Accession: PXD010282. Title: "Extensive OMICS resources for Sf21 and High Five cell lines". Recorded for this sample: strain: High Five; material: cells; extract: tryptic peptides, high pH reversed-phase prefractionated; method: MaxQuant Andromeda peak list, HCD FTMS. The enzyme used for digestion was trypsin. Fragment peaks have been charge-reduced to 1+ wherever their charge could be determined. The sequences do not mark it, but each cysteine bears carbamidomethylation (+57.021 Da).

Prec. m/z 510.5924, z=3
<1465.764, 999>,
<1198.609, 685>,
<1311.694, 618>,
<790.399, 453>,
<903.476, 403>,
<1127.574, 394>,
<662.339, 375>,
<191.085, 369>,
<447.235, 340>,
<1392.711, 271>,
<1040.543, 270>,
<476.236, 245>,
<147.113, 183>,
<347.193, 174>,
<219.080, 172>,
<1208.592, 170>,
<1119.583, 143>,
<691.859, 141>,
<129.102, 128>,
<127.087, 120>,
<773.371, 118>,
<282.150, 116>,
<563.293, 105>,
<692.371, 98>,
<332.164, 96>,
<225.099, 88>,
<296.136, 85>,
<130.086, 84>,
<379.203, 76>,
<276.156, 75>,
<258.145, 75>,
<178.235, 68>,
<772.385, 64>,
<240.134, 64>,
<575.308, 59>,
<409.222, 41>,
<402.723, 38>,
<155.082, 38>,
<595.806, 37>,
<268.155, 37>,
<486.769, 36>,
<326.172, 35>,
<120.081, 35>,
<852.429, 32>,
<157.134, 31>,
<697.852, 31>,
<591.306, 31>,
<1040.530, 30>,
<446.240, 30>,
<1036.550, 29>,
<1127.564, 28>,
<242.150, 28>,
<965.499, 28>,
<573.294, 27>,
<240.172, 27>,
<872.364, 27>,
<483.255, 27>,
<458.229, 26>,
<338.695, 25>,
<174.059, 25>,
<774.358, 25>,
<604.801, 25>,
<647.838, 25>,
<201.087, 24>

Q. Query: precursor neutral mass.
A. M = (m/z − 1.00728) × 3 = 1528.755 Da.

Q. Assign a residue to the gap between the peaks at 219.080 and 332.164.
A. A difference of 113.084 is observed; it matches leucine or isoleucine (L/I), residue mass 113.084.

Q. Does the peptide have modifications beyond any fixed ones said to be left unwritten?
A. Yes, namely oxidation on M1.

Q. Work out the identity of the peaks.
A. 147.113 -> y_1 +K, 276.156 -> y_2 +E, 347.193 -> y_3 +A, 476.236 -> y_4 +E, 575.308 -> y_5 +V, 662.339 -> y_6 +S, 790.399 -> y_7 +Q, 903.476 -> y_8 +L, 1040.543 -> y_9 +H, 1127.564 -> y_10 +S, 1198.609 -> y_11 +A, 1311.694 -> y_12 +L, 691.859 -> y_13++ +A, 219.080 -> b_2 +M[Oxidation]A, 332.164 -> b_3 +L, 129.102 -> y_1-H2O, 130.086 -> y_1-NH3, 258.145 -> y_2-H2O, 458.229 -> y_4-H2O, 772.385 -> y_7-H2O, 773.371 -> y_7-NH3, 647.838 -> y_12-NH3++, 155.082 -> b_2-CH4SO, 563.293 -> b_6-CH4SO, 1119.583 -> b_11-CH4SO, 191.085 -> a_2, 201.087 -> int EA, 225.099 -> int SH, 242.150 -> int LQ, 296.136 -> int ASH, 409.222 -> int LASH

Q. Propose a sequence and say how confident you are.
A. M[Oxidation]ALASHLQSVEAEK
Confidence: secure, 99%

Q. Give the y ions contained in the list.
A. y1, y2, y3, y4, y5, y6, y7, y8, y9, y10, y11, y12 and y13.

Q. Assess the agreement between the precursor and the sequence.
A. Referenced to the computed m/z of 510.5925, the error is -0.1 ppm.

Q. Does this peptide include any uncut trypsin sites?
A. Missed cleavages: none.

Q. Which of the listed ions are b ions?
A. b2 and b3.